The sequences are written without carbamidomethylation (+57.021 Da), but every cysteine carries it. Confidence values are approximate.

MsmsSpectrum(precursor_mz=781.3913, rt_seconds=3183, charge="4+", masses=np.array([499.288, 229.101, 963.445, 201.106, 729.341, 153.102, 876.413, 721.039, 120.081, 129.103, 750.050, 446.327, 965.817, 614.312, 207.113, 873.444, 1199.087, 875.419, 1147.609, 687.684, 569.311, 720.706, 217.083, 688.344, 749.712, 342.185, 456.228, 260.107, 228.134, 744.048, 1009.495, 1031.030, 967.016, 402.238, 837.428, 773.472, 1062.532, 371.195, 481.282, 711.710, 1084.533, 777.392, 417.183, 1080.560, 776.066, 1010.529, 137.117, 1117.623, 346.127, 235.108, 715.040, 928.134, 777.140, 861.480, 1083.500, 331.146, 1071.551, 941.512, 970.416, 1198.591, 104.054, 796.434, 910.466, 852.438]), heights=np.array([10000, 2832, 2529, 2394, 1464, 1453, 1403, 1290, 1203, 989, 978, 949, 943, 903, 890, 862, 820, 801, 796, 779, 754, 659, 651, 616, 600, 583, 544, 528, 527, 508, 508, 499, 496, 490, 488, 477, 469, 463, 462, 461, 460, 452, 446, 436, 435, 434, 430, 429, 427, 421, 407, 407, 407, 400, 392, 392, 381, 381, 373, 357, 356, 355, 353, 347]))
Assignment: PMINLYTDKDTGKPKGEATVSFDDPPSAK 0.90
Modified residues: none
Error: +2.7 ppm
Source protein: TATA-binding protein-associated factor 2N (TAF15, Q92804)
Taxon: Homo sapiens
Measured neutral mass: 3121.536 Da
Residues the ladder does not order: P1-M2, Y6-T19, P26-K29
Interpreted peaks:
- 104.054: immonium M
- 120.081: immonium F
- 129.103: y(1)-H2O
- 201.106: a(2)
- 207.113: internal SF-CO
- 217.083: internal TD
- 228.134: internal IN
- 229.101: b(2)
- 235.108: internal SF
- 342.185: b(3)
- 402.238: y(4)
- 456.228: b(4)
- 481.282: y(5)-H2O
- 499.288: y(5)
- 569.311: b(5)
- 614.312: y(6)
- 687.684: b(19)³⁺
- 720.706: b(20)³⁺
- 721.039: b(20)³⁺+i
- 729.341: y(7)
- 749.712: b(21)³⁺
- 750.050: b(21)³⁺+i
- 777.140: precursor-NH3⁴⁺
- 777.392: precursor-NH3⁴⁺+i
- 875.419: b(24)³⁺
- 876.413: y(8)
- 963.445: y(9)
- 1031.030: b(19)²⁺
- 1071.551: b(20)-H2O²⁺
- 1080.560: b(20)²⁺

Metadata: Sampled organism(s): Homo sapiens. Sample conditions: extract: whole proteome; method: triplex SILAC (light/medium/heavy), basic reversed-phase fractionation, Q Exactive; silac mix: light DMSO, medium lenalidomide 1 uM, heavy lenalidomide 10 uM; fraction: 10. Cleavage enzyme: trypsin. How were the ions fragmented? By HCD.